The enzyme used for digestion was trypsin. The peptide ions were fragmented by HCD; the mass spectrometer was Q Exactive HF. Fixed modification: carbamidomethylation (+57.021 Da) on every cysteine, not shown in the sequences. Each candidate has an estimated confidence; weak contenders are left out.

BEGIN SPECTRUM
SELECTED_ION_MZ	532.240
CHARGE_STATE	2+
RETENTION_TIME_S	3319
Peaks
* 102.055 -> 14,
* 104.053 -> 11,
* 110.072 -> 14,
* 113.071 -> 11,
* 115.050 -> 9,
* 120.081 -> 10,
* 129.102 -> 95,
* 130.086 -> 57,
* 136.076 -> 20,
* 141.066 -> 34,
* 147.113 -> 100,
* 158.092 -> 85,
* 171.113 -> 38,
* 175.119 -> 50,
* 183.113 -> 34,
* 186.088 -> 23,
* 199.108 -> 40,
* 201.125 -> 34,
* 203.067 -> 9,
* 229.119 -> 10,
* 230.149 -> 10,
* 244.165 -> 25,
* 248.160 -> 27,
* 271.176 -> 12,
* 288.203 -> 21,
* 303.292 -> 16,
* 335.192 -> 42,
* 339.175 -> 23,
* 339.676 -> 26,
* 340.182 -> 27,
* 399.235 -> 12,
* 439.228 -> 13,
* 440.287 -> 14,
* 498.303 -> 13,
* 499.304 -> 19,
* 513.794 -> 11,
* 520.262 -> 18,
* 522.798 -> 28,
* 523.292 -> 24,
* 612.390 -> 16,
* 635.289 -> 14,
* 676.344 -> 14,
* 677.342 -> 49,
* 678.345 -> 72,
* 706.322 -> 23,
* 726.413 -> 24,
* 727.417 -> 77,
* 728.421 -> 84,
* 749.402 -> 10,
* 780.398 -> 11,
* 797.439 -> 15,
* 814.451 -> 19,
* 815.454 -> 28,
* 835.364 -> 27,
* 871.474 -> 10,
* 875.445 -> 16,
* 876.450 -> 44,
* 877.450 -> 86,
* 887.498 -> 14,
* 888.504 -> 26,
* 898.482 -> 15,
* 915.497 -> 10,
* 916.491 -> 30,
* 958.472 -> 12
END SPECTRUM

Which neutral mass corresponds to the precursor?
First m/z − 1.00728, then × 2: 1062.465 Da.

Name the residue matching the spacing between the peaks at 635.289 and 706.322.
The distance between the peaks is 71.033, which fits the residue mass of alanine (A), 71.037.

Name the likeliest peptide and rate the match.
EVEADDVMR 0.99

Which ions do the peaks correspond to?
158.092: y(1)-17 | 175.119: y(1) | 201.125: a(2) | 835.364: y(7) | 706.322: y(6) | 520.262: y(4) | 102.055: a(1) | 635.289: y(5) | 104.053: Imm-M | 229.119: b(2)
Probable second peptide in the scan: RLEVLDSTK, 2+, precursor 530.80. Ions: 147.113: y(1) | 248.160: y(2) | 335.192: y(3) | 399.235: b(3) | 498.303: b(4) | 726.413: b(6)